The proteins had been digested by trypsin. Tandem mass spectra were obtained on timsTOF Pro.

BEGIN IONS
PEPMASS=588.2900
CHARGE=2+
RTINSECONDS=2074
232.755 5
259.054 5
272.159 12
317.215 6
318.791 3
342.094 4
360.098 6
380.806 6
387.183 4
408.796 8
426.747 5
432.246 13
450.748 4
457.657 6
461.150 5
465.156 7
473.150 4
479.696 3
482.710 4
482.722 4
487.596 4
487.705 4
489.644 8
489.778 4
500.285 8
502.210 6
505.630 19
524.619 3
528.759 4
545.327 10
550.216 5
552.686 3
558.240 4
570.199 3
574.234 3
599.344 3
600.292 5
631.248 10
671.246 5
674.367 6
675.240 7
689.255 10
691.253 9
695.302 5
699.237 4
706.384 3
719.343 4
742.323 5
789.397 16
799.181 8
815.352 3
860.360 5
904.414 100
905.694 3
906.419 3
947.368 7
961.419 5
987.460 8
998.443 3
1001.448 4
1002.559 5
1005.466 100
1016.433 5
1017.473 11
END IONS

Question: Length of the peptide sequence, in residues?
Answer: 10 residues in total.

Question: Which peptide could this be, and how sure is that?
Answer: [Carbamidomethyl]-LTDDEIDVAK - high, 85%

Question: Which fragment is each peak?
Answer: 317.215 (y3) | 432.246 (y4) | 545.327 (y5) | 674.367 (y6) | 789.397 (y7) | 904.414 (y8) | 1005.466 (y9) | 272.159 (b2) | 387.183 (b3) | 502.210 (b4) | 631.248 (b5) | 987.460 (y9-H2O) | 360.098 (internal DDE) | 461.150 (internal TDDE)

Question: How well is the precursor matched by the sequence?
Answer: The calculated m/z comes out at 588.2932, for an error of -5.4 ppm.